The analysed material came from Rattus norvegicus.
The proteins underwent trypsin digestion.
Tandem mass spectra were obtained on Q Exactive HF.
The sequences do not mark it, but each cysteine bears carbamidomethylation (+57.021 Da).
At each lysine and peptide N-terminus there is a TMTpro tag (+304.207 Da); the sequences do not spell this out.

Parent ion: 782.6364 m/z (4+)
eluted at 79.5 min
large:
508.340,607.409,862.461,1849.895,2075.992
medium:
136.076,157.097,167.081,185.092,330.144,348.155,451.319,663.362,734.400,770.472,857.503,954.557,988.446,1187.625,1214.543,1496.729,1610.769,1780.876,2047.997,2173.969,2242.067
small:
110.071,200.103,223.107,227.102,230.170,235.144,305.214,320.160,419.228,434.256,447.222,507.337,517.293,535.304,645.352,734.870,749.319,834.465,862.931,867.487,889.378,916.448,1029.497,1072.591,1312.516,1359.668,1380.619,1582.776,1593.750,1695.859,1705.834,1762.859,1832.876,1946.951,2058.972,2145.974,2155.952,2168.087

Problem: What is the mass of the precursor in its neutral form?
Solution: 3126.516 Da, from (m/z − 1.00728) × 4.

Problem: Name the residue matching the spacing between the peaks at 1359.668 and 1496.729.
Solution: The difference is 137.061, which corresponds to histidine (H), residue mass 137.059.

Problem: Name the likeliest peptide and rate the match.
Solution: ETQAQPLDGDHNLGS(+79.97)PEPSYVGK [0.99]

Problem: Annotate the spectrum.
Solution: 451.319 = y1; 508.340 = y2; 607.409 = y3; 770.472 = y4; 857.503 = y5; 954.557 = y6; 434.256 = b1; 535.304 = b2; 663.362 = b3; 734.400 = b4; 862.461 = b5; 1072.591 = b7; 1187.625 = b8; 1359.668 = b10; 1496.729 = b11; 1610.769 = b12; 1780.876 = b14; 2173.969 = b17; 2168.087 = y18-H3PO4; 517.293 = b2-H2O; 645.352 = b3-H2O; 1593.750 = b12-NH3; 1705.834 = b13-H2O; 1762.859 = b14-H2O; 1849.895 = b15-H3PO4; 1946.951 = b16-H3PO4; 2075.992 = b17-H3PO4; 2155.952 = b17-H2O; 834.465 = a5; 1582.776 = a12; 2145.974 = a17; 157.097 = internal VG; 167.081 = internal PS-H2O; 185.092 = internal PS; 200.103 = internal QA; 227.102 = internal PE; 320.160 = internal YVG; 330.144 = internal PSY-H2O; 348.155 = internal PSY; 447.222 = internal PSYV; 110.071 = immonium H; 136.076 = immonium Y; 305.214 = whole tag

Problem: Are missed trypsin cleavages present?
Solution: Zero.